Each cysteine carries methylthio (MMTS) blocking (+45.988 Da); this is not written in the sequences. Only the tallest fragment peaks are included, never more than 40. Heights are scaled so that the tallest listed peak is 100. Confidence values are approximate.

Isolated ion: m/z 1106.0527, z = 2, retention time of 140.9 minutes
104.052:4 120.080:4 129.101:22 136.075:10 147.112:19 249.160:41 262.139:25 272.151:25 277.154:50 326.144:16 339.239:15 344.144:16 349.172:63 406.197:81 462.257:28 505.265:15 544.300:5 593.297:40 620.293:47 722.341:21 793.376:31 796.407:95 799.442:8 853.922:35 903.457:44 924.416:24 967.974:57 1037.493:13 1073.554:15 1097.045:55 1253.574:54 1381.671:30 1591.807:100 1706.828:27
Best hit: LYEVDPLKDTLMAEMLSDK (high)
Chemical formula: C97H159N21O33S2
Monoisotopic mass: 2210.0851 Da
Share of listed intensity explained: 95%
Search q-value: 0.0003
Protein match: Transthyretin-like family protein (HPBE_LOCUS18023, A0A183G854)
Taxon: Heligmosomoides polygyrus
Order taken from the database: L1-Y2, P6-L7
Labelled peaks: 104.052 = Imm-M; 129.101 = y1-H2O; 136.075 = Imm-Y; 147.112 = y1; 249.160 = a2; 262.139 = y2; 277.154 = b2; 339.239 = int PLK; 344.144 = int EVD; 349.172 = y3; 406.197 = b3; 462.257 = y4; 505.265 = b4; 593.297 = y5; 620.293 = b5; 722.341 = y6; 793.376 = y7; 796.407 = y14^2; 853.922 = y15^2; 903.457 = y16^2; 924.416 = y8; 967.974 = y17^2; 1037.493 = y9; 1073.554 = b9; 1097.045 = prec-H2O^2; 1253.574 = y11; 1381.671 = y12; 1591.807 = y14; 1706.828 = y15

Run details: Taxonomy: Heligmosomoides polygyrus bakeri. L4 larvae collected 6 days post infection, cultured in vitro by sex; excretory-secretory proteins trypsin digested; LC-MS/MS on LTQ Orbitrap Elite (HCD); Mascot search against NCBInr Nematoda. Recorded for this sample: material: excretory-secretory products; time: L4 stage (6 days post infection). The protease here was trypsin. The instrument used was LTQ Orbitrap Elite.